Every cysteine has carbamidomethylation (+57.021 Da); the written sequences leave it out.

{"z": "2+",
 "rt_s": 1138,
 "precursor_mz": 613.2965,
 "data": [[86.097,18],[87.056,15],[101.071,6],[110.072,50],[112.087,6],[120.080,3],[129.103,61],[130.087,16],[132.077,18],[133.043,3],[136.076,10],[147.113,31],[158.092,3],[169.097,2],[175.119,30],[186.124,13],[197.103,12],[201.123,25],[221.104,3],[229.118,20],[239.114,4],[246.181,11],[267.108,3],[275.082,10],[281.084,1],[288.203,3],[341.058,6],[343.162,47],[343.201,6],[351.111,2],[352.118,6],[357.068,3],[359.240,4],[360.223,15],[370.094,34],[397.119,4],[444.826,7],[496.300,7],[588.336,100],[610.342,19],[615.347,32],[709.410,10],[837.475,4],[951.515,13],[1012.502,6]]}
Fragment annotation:
  86.097 Imm-L/I
  87.056 a1
  101.071 Imm-Q
  110.072 Imm-H
  112.087 Imm-R-NH3
  133.043 Imm-C(cam)
  158.092 y1-NH3
  175.119 y1
  275.082 b2
  288.203 y2
  359.240 y3
  496.300 y4
  610.342 y5
  709.410 y6
  837.475 y7
  951.515 y8
Candidate sequences:
1. NCNQVNHAIR	confident
PTMs: only the fixed ones | Calculated mass: 1224.5782 Da | Share of listed intensity explained: 29% | Precursor neutral mass: 1224.578 Da | Stretches of unproven order: N1-C2

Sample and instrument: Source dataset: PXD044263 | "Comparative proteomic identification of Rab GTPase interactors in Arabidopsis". Origin (species): Arabidopsis thaliana. Recorded for this sample: strain: Col-0; material: roots; treatment: naphthyl acetic acid; dose: 5 µM; time: 3 days after treatment (17 days growth); medium: 0.3x Murashige and Skoog, 1% sucrose, liquid; extract: anti-GFP co-immunoprecipitation of crosslinked microsomes. The proteins were cleaved with trypsin. The spectra were recorded on Q Exactive.